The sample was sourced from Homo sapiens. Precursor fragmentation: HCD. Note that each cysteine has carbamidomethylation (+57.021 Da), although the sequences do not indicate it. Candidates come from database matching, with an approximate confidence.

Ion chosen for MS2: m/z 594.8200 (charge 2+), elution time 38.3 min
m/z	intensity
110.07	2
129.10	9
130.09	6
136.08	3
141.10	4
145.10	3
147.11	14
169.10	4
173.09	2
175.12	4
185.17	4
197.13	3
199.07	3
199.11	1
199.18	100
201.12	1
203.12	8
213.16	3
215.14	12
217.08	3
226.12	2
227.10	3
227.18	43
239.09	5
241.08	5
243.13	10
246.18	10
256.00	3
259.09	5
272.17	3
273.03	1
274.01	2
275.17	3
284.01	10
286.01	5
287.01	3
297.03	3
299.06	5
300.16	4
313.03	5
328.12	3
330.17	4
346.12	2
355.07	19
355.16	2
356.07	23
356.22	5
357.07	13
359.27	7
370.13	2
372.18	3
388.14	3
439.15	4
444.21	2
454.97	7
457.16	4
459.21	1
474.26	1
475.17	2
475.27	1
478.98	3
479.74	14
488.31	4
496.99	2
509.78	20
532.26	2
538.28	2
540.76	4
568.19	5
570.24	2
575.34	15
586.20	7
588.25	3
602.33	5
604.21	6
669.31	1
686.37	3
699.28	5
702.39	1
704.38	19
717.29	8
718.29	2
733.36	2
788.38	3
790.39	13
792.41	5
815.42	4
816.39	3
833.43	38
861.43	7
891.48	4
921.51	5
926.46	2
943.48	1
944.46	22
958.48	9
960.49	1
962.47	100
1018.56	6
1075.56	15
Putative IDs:
1) LLEEESEIVK (99%)
Modifications: none
Formula: C52H89N11O20
Monoisotopic mass: 1187.6285 Da
Protein's organism: Homo sapiens
Measured neutral mass: 1187.625 Da
Residues the ladder does not order: none
Annotated peaks: y1 +K (147.11), y2 +V (246.18), y3 +I (359.27), y4 +E (488.31), y5 +S (575.34), y6 +E (704.38), y7 +E (833.43), y8 +E (962.47), y9 +L (1075.56), y9++ (538.28), b2 +LL (227.18), b3 +E (356.22), y1-H2O (129.10), y1-NH3 (130.09), y6-H2O (686.37), y7-H2O (815.42), y8-H2O (944.46), a2 (199.18), internal-IV-CO (185.17), internal-ES-H2O (199.07), internal-IV (213.16), internal-LE-CO (215.14), internal-ES (217.08), internal-EE-H2O (241.08), internal-LE (243.13), internal-EE (259.09), internal-EES-H2O (328.12), internal-SEI (330.17), internal-EES (346.12), internal-EEE-H2O (370.13), internal-LEE (372.18), internal-EEE (388.14), internal-ESEI (459.21), internal-EEES (475.17)